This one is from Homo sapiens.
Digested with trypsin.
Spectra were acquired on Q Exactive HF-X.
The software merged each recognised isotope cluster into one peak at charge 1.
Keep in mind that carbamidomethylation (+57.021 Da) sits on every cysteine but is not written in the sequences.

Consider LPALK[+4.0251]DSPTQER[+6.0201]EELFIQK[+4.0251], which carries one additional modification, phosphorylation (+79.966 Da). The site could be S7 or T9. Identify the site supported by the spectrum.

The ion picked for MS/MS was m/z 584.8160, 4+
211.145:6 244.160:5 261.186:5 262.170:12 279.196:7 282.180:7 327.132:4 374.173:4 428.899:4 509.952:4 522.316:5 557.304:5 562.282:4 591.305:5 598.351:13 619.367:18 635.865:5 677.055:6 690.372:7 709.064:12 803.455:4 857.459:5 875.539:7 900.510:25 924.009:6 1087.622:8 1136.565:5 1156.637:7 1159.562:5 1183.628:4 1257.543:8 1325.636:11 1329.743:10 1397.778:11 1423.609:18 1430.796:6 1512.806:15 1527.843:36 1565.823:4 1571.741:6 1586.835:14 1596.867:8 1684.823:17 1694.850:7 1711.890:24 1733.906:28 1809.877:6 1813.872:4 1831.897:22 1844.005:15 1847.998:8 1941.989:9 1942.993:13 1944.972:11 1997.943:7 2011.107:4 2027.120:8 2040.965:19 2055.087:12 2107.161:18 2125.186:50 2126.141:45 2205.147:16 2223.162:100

The modification lies on S7, hence LPALK[+4.0251]DS[+79.9663]PTQER[+6.0201]EELFIQK[+4.0251]. The assignment to S7 agrees with y12^3+ at 509.952, y11 at 1430.796 and y12 at 1527.843, while the assignment to T9 does not.

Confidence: near certain, 99%
Peak assignments: b2 = 211.145, y2-18 = 261.186, y2-17 = 262.170, y2 = 279.196, b3 = 282.180, y12^3+ = 509.952, y4-17 = 522.316, b14^3+ = 562.282, b16-98^2+ = 924.009, y10 = 1329.743, y11 = 1430.796, y12 = 1527.843, b14-98 = 1586.835, y13-98 = 1596.867, b14 = 1684.823, y13 = 1694.850, y14-98 = 1711.890, y14 = 1809.877, y15-98 = 1844.005, y15 = 1941.989, y15 isotope = 1942.993, b16 = 1944.972, y16 = 2055.087, y18-98 = 2125.186, y17 = 2126.141, y18-18 = 2205.147, y18 = 2223.162